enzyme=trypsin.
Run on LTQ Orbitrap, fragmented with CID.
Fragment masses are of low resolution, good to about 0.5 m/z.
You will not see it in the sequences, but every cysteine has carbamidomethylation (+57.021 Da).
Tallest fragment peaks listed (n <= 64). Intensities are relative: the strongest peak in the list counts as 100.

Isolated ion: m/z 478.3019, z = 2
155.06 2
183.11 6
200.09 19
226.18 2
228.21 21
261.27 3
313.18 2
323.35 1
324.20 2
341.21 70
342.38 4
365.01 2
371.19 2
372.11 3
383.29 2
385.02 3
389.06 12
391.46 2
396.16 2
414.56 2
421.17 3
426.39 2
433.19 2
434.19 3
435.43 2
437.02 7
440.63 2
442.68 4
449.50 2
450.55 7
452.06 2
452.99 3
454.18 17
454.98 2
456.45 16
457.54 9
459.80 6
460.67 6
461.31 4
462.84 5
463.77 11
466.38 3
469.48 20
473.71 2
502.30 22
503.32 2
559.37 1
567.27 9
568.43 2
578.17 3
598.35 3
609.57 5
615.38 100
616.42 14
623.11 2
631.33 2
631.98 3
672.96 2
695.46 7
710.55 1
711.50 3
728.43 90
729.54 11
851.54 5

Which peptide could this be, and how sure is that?
NLIILQNK
Certainty: high, 99%

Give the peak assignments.
200.09 a2+; 228.21 b2+; 261.27 y2+; 341.21 b3+; 372.11 y3-NH3+; 389.06 y3+; 454.18 b4+; 454.98 b4+ iso1; 469.48 prec-H2O++; 502.30 y4+; 503.32 y4+ iso1; 567.27 b5+; 568.43 b5+ iso1; 598.35 y5-NH3+; 615.38 y5+; 616.42 y5+ iso1; 695.46 b6+; 711.50 y6-NH3+; 728.43 y6+; 729.54 y6+ iso1